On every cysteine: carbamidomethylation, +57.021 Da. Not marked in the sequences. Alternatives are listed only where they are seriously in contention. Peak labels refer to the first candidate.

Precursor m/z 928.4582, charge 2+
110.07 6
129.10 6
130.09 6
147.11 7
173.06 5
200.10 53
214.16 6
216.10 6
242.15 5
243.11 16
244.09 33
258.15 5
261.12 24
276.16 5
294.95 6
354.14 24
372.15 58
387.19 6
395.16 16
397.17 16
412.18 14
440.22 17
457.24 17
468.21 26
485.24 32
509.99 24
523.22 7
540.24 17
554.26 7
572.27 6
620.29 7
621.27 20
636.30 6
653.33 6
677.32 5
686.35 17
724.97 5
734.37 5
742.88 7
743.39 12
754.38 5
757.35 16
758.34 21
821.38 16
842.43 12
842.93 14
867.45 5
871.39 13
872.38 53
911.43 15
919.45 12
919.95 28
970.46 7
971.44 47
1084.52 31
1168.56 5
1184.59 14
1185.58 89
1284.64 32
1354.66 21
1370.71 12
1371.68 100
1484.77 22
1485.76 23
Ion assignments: 147.11: y1 | 276.16: y2 | 620.29: y5 | 757.35: y6 | 872.38: y7 | 971.44: y8 | 1084.52: y9 | 1185.58: y10 | 1284.64: y11 | 1371.68: y12 | 686.35: y12²⁺ | 1484.77: y13 | 742.88: y13²⁺ | 842.43: y15²⁺ | 173.06: b2 | 244.09: b3 | 372.15: b4 | 485.24: b5 | 572.27: b6 | 129.10: y1-H2O | 130.09: y1-NH3 | 258.15: y2-H2O | 387.19: y3-NH3 | 1168.56: y10-NH3 | 1354.66: y12-NH3 | 734.37: y13-NH3²⁺ | 354.14: b4-H2O | 468.21: b5-NH3 | 554.26: b6-H2O | 653.33: b7-H2O | 754.38: b8-H2O | 867.45: b9-H2O | 216.10: a3 | 457.24: a5 | 919.45: prec-H2O²⁺ | 919.95: prec-NH3²⁺ | 200.10: internal AQ | 214.16: internal QI-CO | 242.15: internal QI | 110.07: Imm-H | 842.93: y15²⁺ isotope
Potential peptides:
  GDAQISVTLVN(deam)HSEQEK | moderate
  GDAQISVTLVNHSEQ(deam)EK | very low
Same sequence; the site is what is uncertain.
From protein: Protein 4.2 (EPB42, P16452) | Location: 489-505 | Measured neutral mass: 1854.902 Da

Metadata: Sample origin: Homo sapiens. Peptides were produced with trypsin as the protease. Peptide fragmentation: HCD.